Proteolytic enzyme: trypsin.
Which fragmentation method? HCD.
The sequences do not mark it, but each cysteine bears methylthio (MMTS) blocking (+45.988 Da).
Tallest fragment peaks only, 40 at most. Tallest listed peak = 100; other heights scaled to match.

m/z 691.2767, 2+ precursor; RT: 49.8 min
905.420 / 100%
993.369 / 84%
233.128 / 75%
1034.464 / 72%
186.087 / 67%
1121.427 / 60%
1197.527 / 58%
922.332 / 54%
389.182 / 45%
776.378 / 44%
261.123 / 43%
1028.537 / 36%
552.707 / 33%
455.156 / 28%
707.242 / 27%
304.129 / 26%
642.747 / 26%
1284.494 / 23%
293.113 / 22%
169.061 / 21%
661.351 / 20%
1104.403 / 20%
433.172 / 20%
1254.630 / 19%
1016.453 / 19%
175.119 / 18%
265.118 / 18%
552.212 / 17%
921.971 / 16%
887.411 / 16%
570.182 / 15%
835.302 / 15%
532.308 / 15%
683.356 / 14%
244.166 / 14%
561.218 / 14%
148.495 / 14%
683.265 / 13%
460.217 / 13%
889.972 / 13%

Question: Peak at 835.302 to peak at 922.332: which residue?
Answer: Subtraction gives 87.030, which matches the residue mass of serine (S) (87.032).

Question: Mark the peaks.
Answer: 175.119 (y1 +R), 455.156 (y3 +MC), 570.182 (y4 +D), 707.242 (y5 +H), 835.302 (y6 +Q), 922.332 (y7 +S), 993.369 (y8 +A), 1121.427 (y9 +Q), 561.218 (y9++), 1284.494 (y10 +Y), 642.747 (y10++), 261.123 (b2 +PY), 389.182 (b3 +Q), 460.217 (b4 +A), 1104.403 (y9-NH3), 552.212 (y9-H2O++), 552.707 (y9-NH3++), 233.128 (a2)

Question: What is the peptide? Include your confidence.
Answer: PYQASQHDMCR - 0.99